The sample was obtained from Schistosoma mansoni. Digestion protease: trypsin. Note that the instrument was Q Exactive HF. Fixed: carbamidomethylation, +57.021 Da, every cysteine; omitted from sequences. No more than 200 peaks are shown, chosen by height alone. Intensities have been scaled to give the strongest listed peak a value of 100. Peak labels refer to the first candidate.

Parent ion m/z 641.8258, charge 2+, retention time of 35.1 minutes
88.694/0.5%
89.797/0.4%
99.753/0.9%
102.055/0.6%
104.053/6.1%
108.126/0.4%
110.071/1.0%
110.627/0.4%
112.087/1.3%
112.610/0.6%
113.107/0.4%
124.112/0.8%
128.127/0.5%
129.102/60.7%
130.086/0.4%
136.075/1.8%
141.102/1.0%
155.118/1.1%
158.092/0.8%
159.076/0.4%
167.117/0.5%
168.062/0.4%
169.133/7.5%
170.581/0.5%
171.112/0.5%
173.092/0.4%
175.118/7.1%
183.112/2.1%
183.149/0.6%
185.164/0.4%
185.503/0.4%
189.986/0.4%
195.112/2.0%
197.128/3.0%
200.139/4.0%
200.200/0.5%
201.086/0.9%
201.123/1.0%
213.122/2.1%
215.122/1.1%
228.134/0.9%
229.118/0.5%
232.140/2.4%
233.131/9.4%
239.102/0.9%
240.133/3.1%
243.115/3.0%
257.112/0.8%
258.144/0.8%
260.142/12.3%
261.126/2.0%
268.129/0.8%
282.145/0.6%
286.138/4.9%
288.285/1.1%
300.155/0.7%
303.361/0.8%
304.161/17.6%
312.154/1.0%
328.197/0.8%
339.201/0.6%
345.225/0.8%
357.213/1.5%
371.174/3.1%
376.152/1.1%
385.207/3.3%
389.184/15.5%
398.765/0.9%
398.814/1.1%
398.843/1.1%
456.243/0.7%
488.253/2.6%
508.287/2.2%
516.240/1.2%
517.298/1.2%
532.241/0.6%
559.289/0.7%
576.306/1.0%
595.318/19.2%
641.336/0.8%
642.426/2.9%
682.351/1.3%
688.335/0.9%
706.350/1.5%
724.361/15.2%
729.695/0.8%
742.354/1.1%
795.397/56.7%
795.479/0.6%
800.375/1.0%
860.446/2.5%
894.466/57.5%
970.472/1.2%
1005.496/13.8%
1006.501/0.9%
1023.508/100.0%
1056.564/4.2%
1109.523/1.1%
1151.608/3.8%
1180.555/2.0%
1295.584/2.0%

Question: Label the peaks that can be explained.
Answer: y1 = 175.118, y2 = 232.140, y3 = 345.225, y4 = 508.287, y5 = 595.318, y6 = 724.361, y7 = 795.397, y8 = 894.466, y9 = 1023.508, y10 = 1151.608, y10(2+) = 576.306, b2 = 260.142, b3 = 389.184, b4 = 488.253, b5 = 559.289, b6 = 688.335, y1-NH3 = 158.092, y3-NH3 = 328.197, y6-H2O = 706.350, y9-H2O = 1005.496, b2-NH3 = 243.115, b3-H2O = 371.174, int VA = 171.112, int AE-CO = 173.092, int AE = 201.086, int EV-CO = 201.123, int EV = 229.118, int KE-H2O = 240.133, int KE = 258.144, int EVA-H2O = 282.145, int EVA = 300.155, int KEV-H2O = 339.201, int KEV = 357.213, E immonium = 102.055, M immonium = 104.053, R-NH3 immonium = 112.087, Y immonium = 136.075, y9-H2O+i = 1006.501

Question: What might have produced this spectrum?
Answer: MKEVAESYLGR (very high, 99%)

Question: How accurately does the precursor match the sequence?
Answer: Calculation gives m/z 641.8266, hence an error of -1.3 ppm.

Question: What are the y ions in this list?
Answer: y1, y2, y3, y4, y5, y6, y7, y8, y9 and y10.